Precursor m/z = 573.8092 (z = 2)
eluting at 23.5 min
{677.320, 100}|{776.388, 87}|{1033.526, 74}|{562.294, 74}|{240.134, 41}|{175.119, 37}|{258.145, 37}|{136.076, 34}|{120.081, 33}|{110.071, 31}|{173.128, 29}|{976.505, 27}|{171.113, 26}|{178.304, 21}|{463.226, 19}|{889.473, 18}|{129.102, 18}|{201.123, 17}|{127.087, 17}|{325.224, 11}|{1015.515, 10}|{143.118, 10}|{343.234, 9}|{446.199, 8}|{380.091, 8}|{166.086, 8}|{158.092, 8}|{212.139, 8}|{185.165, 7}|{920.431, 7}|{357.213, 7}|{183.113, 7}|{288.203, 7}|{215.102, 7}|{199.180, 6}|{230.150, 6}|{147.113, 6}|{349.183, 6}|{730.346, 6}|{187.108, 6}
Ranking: {"IGSLVDVNSSR": "99%"}
Backbone bonds with an ion: 9 of 10 | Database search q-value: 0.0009 | Source protein: Mago nashi (O3P69_017646, A0AAW0TY34) | Protein's organism: Scylla paramamosain | Observed mass: 1145.604 Da | Stretches of unproven order: none
Identified fragments:
143.118  a2
158.092  y1-NH3
171.113  b2
173.128  int SL-CO
175.119  y1
183.113  int SL-H2O
187.108  int VD-CO
201.123  int SL
215.102  int VD
230.150  a3
240.134  b3-H2O
258.145  b3
349.183  y3
357.213  int GSLV
446.199  y4-NH3
463.226  y4
562.294  y5
677.320  y6
776.388  y7
889.473  y8
976.505  y9
1015.515  y10-H2O
1033.526  y10

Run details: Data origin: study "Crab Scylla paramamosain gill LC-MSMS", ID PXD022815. Organism: Scylla paramamosain. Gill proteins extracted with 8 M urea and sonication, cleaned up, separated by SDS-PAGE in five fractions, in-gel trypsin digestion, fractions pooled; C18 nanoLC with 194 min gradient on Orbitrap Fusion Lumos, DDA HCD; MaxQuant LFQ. Cleavage enzyme: trypsin. Fragmentation was carried out by HCD, with Orbitrap Fusion Lumos as the instrument.